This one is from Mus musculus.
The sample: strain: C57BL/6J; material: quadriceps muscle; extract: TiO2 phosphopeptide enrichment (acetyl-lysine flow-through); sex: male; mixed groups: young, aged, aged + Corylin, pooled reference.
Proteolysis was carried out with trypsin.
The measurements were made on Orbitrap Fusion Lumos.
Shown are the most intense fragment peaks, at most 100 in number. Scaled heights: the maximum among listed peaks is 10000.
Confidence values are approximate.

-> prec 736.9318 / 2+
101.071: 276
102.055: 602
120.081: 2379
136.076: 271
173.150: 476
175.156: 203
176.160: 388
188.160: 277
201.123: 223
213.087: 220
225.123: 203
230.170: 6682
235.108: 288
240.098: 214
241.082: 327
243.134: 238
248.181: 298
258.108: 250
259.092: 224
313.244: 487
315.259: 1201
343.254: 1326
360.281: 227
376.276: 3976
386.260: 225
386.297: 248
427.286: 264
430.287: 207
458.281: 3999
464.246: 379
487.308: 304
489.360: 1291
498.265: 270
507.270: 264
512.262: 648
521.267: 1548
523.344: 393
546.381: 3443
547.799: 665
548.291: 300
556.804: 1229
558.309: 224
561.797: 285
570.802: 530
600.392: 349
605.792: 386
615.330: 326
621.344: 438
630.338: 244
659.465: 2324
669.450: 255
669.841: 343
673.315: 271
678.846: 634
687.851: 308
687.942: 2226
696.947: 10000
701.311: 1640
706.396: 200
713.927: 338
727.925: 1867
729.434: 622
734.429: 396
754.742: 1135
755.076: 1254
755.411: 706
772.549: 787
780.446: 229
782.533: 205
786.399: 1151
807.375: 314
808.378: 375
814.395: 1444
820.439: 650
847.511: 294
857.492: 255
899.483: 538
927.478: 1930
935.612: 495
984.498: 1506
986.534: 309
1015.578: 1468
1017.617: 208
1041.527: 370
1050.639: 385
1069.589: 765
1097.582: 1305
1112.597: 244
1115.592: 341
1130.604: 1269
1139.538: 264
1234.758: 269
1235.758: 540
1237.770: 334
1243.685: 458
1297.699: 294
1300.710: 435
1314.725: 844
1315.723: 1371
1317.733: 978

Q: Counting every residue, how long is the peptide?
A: The peptide is 8 residues long.

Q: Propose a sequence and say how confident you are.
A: (tmt)-LDY(ph)ILGLK(tmt)
Assignment confidence: confident, 99%

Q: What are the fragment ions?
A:
* 376.276 = y1
* 489.360 = y2
* 546.381 = y3
* 659.465 = y4
* 772.549 = y5
* 1015.578 = y6
* 1130.604 = y7
* 343.254 = b1
* 458.281 = b2
* 701.311 = b3
* 814.395 = b4
* 927.478 = b5
* 984.498 = b6
* 1097.582 = b7
* 1112.597 = y7-H2O
* 556.804 = y7-H2O++
* 315.259 = a1
* 430.287 = a2
* 673.315 = a3
* 786.399 = a4
* 899.483 = a5
* 1069.589 = a7
* 687.942 = parent-H3PO4++
* 727.925 = parent-H2O++
* 136.076 = imm. Y
* 230.170 = whole tag

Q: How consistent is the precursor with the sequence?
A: Theoretical m/z 736.9301; mass error +2.3 ppm.